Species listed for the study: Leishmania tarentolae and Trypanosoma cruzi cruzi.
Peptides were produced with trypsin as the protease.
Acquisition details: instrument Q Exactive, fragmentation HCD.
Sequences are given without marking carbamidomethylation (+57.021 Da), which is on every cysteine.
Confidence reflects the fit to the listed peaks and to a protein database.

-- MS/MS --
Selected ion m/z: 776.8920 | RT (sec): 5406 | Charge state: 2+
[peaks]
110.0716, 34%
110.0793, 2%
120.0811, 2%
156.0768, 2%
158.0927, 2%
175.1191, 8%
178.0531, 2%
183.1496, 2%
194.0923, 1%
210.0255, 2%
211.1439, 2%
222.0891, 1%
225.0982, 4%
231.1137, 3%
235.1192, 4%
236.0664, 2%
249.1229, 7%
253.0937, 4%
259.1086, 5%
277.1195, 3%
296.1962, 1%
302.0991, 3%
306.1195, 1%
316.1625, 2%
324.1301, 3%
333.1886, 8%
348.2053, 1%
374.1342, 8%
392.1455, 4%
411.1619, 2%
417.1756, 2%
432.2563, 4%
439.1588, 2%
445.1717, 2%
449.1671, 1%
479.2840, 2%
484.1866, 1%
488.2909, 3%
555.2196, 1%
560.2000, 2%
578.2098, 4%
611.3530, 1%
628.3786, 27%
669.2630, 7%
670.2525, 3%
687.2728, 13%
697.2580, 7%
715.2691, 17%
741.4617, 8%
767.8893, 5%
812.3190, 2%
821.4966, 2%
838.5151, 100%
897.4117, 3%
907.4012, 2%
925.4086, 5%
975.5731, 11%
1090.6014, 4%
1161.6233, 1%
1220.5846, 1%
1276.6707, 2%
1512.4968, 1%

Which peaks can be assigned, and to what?
imm. H at 110.0716, imm. F at 120.0811, y1-NH3 at 158.0927, y1 at 175.1191, int. PL-CO at 183.1496, int. PL at 211.1439, int. DH-CO at 225.0982, int. HP at 235.1192, a2 at 249.1229, int. DH at 253.0937, b2-H2O at 259.1086, b2 at 277.1195, int. PVV at 296.1962, int. DAD at 302.0991, y3-NH3 at 316.1625, int. ADH at 324.1301, y3 at 333.1886, int. HPL at 348.2053, b3-H2O at 374.1342, b3 at 392.1455, y4 at 432.2563, int. DADH at 439.1588, b4-H2O at 445.1717, int. FDAD at 449.1671, y9-H2O^2+ at 479.2840, y9^2+ at 488.2909, b5-H2O at 560.2000, b5 at 578.2098, y6-NH3 at 611.3530, y6 at 628.3786, a6 at 687.2728, b6-H2O at 697.2580, b6 at 715.2691, y7 at 741.4617, parent-H2O^2+ at 767.8893, b7 at 812.3190, y8-NH3 at 821.4966, y8 at 838.5151, a8 at 897.4117, b8-H2O at 907.4012, b8 at 925.4086, y9 at 975.5731, y10 at 1090.6014, b11 at 1220.5846, y12 at 1276.6707

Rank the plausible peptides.
1) EFDADHPLPVVGTR [99%]

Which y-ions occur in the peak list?
y1, y3, y4, y6, y7, y8, y9, y10 and y12.

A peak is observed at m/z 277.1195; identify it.
The ion b2 gives the peak at m/z 277.1195; it corresponds to the first 2 residues (EF), charge 1+.

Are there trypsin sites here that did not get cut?
No missed sites.